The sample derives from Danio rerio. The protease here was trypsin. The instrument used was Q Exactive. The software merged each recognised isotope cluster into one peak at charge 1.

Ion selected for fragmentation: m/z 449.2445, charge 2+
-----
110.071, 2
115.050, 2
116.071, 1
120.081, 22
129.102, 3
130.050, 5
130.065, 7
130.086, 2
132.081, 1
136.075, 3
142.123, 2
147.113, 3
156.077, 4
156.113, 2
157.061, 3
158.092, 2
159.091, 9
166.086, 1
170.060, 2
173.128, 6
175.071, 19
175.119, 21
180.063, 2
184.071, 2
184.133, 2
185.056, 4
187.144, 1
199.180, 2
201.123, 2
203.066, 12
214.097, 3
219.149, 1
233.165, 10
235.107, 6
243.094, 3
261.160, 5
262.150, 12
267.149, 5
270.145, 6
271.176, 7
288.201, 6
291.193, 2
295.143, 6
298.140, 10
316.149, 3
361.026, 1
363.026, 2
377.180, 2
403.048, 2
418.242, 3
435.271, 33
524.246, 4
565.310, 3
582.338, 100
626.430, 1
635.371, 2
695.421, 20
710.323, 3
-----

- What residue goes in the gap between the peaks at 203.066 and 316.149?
  That is a gap of 113.083, so it matches leucine or isoleucine (L/I) (residue mass 113.084).

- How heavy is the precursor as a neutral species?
  896.474 Da, obtained as 2 × (m/z − 1.00728).

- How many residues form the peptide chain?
  Peptide length = 7 residues.

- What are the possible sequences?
  DSIFFIR, 95%

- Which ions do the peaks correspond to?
  - immonium F, 120.081
- y1-NH3, 158.092
- internal SI-CO, 173.128
- a2, 175.071
- y1, 175.119
- b2-H2O, 185.056
- internal SI, 201.123
- b2, 203.066
- internal IF-CO, 233.165
- internal IF, 261.160
- internal FF-CO, 267.149
- y2-NH3, 271.176
- y2, 288.201
- internal FF, 295.143
- b3-H2O, 298.140
- b3, 316.149
- y3-NH3, 418.242
- y3, 435.271
- y4-NH3, 565.310
- y4, 582.338
- y5, 695.421